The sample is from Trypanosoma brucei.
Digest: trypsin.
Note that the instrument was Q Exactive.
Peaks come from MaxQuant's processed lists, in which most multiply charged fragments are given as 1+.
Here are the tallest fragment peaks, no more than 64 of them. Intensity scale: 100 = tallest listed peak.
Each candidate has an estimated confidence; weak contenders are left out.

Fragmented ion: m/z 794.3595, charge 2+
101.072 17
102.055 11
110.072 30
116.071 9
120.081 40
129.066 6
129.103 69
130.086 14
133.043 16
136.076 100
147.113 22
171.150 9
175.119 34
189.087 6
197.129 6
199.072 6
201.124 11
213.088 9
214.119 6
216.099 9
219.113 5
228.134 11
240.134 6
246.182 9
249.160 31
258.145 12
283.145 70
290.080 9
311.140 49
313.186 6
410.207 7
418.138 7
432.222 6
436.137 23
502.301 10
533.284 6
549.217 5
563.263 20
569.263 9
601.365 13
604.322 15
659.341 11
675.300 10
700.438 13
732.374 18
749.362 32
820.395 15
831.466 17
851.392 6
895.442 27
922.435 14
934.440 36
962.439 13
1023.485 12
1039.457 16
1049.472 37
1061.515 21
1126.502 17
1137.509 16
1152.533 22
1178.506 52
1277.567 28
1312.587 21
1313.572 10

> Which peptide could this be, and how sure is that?
YFVEDNASVMQER
Reliability: firm, 99%

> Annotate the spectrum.
* 136.076 = imm Y
* 283.145 = a2
* 1178.506 = y10
* 311.140 = b2
* 120.081 = imm F
* 1049.472 = y9
* 934.440 = y8
* 175.119 = y1
* 749.362 = y6
* 1277.567 = y11
* 563.263 = y4
* 101.072 = imm Q
* 820.395 = y7
* 258.145 = int(ASV)
* 102.055 = imm E
* 410.207 = b3
* 240.134 = int(ASV-18)
* 432.222 = y3

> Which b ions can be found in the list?
b2 and b3.